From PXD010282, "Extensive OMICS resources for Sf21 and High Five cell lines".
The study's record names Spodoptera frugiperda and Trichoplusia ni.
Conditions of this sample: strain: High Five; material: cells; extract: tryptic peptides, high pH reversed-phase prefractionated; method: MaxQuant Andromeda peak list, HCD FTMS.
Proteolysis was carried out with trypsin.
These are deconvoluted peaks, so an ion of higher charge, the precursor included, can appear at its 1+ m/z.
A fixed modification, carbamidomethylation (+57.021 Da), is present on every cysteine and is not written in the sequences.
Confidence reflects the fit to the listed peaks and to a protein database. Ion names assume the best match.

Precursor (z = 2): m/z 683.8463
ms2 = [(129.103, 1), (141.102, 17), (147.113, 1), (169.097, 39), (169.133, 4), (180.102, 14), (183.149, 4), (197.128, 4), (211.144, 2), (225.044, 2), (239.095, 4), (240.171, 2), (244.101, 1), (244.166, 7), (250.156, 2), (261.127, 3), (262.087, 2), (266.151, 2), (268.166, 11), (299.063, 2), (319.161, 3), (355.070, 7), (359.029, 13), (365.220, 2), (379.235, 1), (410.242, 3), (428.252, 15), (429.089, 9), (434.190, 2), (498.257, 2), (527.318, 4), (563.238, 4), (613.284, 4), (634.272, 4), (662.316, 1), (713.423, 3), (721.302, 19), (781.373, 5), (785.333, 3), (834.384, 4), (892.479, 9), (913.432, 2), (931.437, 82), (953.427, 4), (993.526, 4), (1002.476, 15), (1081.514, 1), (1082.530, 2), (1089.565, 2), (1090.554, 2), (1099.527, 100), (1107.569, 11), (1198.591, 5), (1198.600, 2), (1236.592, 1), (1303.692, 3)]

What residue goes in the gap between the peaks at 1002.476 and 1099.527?
Peak-to-peak difference 97.051; matches proline (P), residue mass 97.053.

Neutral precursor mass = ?
The expression (m/z − 1.00728) × 2 evaluates to 1365.678 Da.

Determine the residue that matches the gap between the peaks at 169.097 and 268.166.
Gap: 99.069 | Match: valine (V) | Residue mass: 99.068

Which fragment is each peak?
| m/z | ion |
|---|---|
| 129.103 | y1-H2O |
| 141.102 | a2 |
| 147.113 | y1 |
| 169.097 | b2 |
| 169.133 | int(PV-CO) |
| 183.149 | int(PI-CO) |
| 197.128 | int(PV) |
| 211.144 | int(PI) |
| 240.171 | a3 |
| 250.156 | b3-H2O |
| 266.151 | int(PAP) |
| 268.166 | b3 |
| 319.161 | y3 |
| 365.220 | b4 |
| 379.235 | int(PAPI) |
| 434.190 | y4 |
| 498.257 | int(PISAE) |
| 613.284 | int(PISAED) |
| 634.272 | y6 |
| 721.302 | y7 |
| 834.384 | y8 |
| 913.432 | y9-H2O |
| 931.437 | y9 |
| 1002.476 | y10 |
| 1081.514 | y11-H2O |
| 1099.527 | y11 |
| 1198.591 | y12 |

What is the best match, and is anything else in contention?
APVPAPISAEDGDK [confident]

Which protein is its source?
Protein FAM114A2 (LOC113506397, A0A7E5WXM5, Trichoplusia ni), residues 219 to 232.

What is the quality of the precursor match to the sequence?
We calculate m/z 683.8461, so the error is +0.3 ppm.

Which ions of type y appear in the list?
y1, y3, y4, y6, y7, y8, y9, y10, y11 and y12.